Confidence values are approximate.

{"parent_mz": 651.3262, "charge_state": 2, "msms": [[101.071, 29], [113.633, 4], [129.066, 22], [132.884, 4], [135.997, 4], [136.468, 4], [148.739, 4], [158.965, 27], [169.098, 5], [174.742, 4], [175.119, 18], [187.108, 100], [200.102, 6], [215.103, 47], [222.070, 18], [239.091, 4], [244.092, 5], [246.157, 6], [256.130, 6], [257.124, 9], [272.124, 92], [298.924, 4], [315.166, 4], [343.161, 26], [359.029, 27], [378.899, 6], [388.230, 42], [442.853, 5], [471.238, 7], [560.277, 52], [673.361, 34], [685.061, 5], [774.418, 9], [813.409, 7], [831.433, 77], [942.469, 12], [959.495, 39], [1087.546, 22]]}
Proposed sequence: DVGAQGTLGDAAAR
ID confidence: secure
Elemental formula: C52H88N18O21
Mass error: +0.5 ppm
Matched intensity: 83%
Backbone bonds with an ion: 10 of 13
Labelled peaks: imm Q (101.071), int(GA) (129.066), y1 (175.119), a2 (187.108), int(AQ) (200.102), b2 (215.103), int(GDA) (244.092), y2 (246.157), int(GAQ) (257.124), b3 (272.124), a4 (315.166), b4 (343.161), y4 (388.230), y10-H2O(2+) (471.238), y6 (560.277), y7 (673.361), y8 (774.418), y9 (831.433), y10-NH3 (942.469), y10 (959.495), y12 (1087.546)

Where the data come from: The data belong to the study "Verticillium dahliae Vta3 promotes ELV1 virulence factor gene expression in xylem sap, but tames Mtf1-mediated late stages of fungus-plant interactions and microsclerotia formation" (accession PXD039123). The sample was taken from Verticillium dahliae JR2. Enzymatic digestion was performed using trypsin. Mass spectrometer used: Q Exactive HF. Where isotope peaks gave a fragment's charge, it was converted to its singly charged m/z.